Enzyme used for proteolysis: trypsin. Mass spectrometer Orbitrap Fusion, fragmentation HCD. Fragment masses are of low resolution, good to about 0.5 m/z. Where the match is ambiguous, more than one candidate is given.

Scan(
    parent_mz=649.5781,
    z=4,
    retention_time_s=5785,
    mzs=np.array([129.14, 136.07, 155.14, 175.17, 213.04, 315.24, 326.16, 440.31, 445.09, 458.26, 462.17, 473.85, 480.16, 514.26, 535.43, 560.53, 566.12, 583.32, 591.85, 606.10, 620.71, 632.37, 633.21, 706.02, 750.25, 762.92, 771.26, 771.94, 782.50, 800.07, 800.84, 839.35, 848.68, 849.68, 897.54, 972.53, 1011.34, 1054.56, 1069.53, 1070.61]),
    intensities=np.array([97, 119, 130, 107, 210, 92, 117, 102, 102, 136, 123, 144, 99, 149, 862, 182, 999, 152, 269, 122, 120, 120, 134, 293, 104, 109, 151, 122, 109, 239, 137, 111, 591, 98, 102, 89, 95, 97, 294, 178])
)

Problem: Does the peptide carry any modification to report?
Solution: No, there is none to report.

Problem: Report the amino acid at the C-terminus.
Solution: It is arginine (R).

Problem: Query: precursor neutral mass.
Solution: 2594.283 Da = 4 × (m/z − 1.00728).

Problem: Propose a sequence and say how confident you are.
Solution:
1. LSNFLPDLPGMIDLPGSHDNSSLR (very strong, 99%)

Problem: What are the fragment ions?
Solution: 175.17 is y1 | 315.24 is b3 | 445.09 is b4-NH3 or y4-NH3 | 458.26 is y8 2+ | 462.17 is y4 or b4 | 535.43 is y10 2+ | 566.12 is y16 3+ | 591.85 is y11 2+ | 706.02 is y13 2+ | 771.26 is y14 2+ | 800.07 is y15 2+ | 848.68 is y16 2+ | 972.53 is y9 | 1011.34 is y19 2+ | 1054.56 is b10 | 1069.53 is y10 | 1070.61 is y10 isotope